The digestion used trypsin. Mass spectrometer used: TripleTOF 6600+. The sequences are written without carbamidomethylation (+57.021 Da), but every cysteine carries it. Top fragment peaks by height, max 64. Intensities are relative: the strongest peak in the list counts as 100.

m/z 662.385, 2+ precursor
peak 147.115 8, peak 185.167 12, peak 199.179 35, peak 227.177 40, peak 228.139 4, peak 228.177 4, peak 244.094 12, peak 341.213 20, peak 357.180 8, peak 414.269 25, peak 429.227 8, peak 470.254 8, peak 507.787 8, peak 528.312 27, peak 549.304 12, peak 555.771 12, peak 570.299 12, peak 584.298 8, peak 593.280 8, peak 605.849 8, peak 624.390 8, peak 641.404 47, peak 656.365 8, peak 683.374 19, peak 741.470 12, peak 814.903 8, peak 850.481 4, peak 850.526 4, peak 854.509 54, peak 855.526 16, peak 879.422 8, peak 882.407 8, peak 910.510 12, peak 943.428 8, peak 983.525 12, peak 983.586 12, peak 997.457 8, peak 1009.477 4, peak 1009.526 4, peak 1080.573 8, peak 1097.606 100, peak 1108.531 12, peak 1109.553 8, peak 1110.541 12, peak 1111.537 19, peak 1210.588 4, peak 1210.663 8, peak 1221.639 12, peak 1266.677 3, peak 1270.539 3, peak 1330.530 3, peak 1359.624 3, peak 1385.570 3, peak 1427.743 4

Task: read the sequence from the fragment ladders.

The precursor ion (m/z 662.385, charge 2+) has a neutral mass of 1322.755 Da.

For the y series, read from the C-terminus and start from water plus a proton (19.018):
y1 147.115: +128.097 = K
y? 414.269: +267.154 = an unassigned stretch
y? 528.312: +114.043 = N
y? 641.404: +113.092 = L/I
y? 854.509: +213.105 = maybe G + R, or N + V; order not shown
y? 1097.606: +243.097 = maybe D + Q, or E + N, or G + W; order not shown
Step from the final y ion to the whole peptide (MH+): 226.16 = maybe L/I + L/I

We read the b series from the N-terminus, starting from a proton (1.007):
b2 227.177: +226.170 = maybe L/I + L/I
b3 341.213: +114.036 = N
b4 470.254: +129.041 = E
b5 584.298: +114.044 = N
b6 683.374: +99.076 = V
b8 910.510: +227.136 = maybe A + R, or L/I + N, or Q + V; order not shown

Result: (226.170 Da)NENVLN(267.154 Da)K, incomplete where a mass is shown. I and L are not distinguished.

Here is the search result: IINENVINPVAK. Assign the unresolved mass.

- II: calculated 226.168, observed 226.170
- PVA: calculated 267.158, observed 267.154
Whole peptide: calculated 1322.756 Da, measured 1322.755.

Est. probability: 0.99
Peak labels: 147.115 [y_1], 199.179 [a_2], 227.177 [b_2], 244.094 [int. NE], 341.213 [b_3], 357.180 [int. INE], 414.269 [y_4], 470.254 [b_4], 528.312 [y_5], 549.304 [y_10 2+], 584.298 [b_5], 605.849 [y_11 2+], 641.404 [y_6], 683.374 [b_6], 854.509 [y_8], 910.510 [b_8], 1080.573 [y_10-NH3], 1097.606 [y_10], 1210.663 [y_11]